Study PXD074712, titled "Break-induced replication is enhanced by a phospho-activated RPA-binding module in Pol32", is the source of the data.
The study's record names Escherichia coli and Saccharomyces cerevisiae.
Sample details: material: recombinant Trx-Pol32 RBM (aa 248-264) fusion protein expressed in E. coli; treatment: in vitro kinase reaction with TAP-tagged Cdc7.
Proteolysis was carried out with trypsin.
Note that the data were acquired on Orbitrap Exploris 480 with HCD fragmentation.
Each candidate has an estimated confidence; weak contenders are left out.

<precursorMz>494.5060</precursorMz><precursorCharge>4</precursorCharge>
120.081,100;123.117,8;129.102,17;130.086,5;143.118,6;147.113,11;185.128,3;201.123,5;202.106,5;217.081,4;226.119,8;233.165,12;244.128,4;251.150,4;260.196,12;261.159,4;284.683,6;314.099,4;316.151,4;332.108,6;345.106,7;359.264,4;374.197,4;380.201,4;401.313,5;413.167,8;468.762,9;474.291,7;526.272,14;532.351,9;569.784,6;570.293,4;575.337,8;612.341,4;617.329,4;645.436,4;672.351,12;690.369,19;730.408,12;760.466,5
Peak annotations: 147.113 [y1 +K]; 260.196 [y2 +L]; 359.264 [y3 +V]; 474.291 [y4 +D]; 575.337 [y5 +T]; 690.369 [y6 +D]; 244.128 [b2 +DK]; 468.762 [b8++]; 526.272 [b9++ +D]; 569.784 [b10++ +S]; 380.201 [b10+++]; 129.102 [y1-H2O]; 130.086 [y1-NH3]; 672.351 [y6-H2O]; 226.119 [b2-H2O]; 217.081 [internal TD]; 251.150 [internal IH]; 314.099 [internal TDD-H2O]; 316.151 [internal TDV]; 332.108 [internal TDD]; 120.081 [imm. F]
Hits:
* DKIIHLTDDSFDTDVLK (0.99)
PTMs: none
Calculated mass: 1973.9946 Da
Error: +0.2 ppm
Bonds covered: 10 of 16
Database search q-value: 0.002
Protein: Thioredoxin 1 (trxA, P0AA27)
Position in protein: 3-19
Species: Escherichia coli